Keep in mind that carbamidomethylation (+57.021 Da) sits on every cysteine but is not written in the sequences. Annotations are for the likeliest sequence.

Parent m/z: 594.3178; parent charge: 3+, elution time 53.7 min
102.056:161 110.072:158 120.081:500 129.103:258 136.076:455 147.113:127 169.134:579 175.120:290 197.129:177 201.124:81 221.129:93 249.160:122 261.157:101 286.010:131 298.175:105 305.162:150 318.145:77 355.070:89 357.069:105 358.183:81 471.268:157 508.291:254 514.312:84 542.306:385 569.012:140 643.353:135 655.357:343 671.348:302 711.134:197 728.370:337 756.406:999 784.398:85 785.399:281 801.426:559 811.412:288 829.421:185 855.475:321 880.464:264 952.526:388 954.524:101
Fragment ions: y1 (175.120), y4 (508.291), y5 (655.357), y6 (756.406), y7 (855.475), y8 (952.526), b3 (358.183), b4 (471.268), b5 (542.306), b6 (671.348), b7 (728.370), b8 (829.421), y2-NH3 (305.162), b8-H2O (811.412), a5 (514.312), a6 (643.353), a8 (801.426), int PV-CO (169.134), int PV (197.129), int SL (201.124), int TPV (298.175), immonium E (102.056), immonium F (120.081)
Candidate peptides:
  RNSLAEGTPVTFSVFR | 0.99
PTMs: none | Elemental formula: C79H125N23O24 | Theoretical neutral mass: 1779.9268 Da | Backbone bonds with an ion: 11 of 15 | Source protein: NYN domain-containing protein (FUT82_03675, A0A0B7GZI4) | Precursor neutral mass: 1779.932 Da | Stretches of unproven order: R1-S3, S13-F15

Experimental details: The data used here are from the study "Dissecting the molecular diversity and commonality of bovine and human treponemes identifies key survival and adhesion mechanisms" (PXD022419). The protease used was trypsin. MS used: Q Exactive.